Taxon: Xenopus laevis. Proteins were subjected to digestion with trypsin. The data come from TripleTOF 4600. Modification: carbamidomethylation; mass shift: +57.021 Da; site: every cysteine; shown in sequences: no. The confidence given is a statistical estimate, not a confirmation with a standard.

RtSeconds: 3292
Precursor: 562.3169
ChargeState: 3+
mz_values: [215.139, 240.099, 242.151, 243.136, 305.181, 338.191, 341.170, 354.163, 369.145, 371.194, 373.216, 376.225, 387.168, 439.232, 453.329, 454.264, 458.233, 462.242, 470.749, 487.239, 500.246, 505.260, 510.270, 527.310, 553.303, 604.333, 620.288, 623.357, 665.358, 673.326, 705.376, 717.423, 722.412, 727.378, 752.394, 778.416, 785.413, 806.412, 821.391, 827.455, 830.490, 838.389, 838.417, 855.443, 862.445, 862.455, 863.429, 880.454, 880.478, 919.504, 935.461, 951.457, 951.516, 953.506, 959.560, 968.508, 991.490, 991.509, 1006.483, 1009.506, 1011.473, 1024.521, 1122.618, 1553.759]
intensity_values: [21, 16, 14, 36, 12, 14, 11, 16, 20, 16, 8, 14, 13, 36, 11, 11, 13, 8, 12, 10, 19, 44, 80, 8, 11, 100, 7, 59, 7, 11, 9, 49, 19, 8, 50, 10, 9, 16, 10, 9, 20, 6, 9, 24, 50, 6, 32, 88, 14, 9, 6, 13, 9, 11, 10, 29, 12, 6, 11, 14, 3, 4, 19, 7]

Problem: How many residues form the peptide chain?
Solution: The peptide is 16 residues long.

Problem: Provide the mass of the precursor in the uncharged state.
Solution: 1683.929 Da; that is (m/z − 1.00728) times 3.

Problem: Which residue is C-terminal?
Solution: It is lysine (K).

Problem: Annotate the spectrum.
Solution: 604.333 [y(6)], 717.423 [y(7)], 505.260 [y(5)], 968.508 [b(9)], 855.443 [b(8)], 830.490 [y(8)], 376.225 [y(4)], 242.151 [b(2)], 305.181 [y(3)], 838.417 [b(8)-NH3], 727.378 [b(6)]

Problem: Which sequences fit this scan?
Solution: LQNKDQGALIVEASAK, confident

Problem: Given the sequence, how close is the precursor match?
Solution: Calculated m/z 562.3125 implies an error of +7.9 ppm.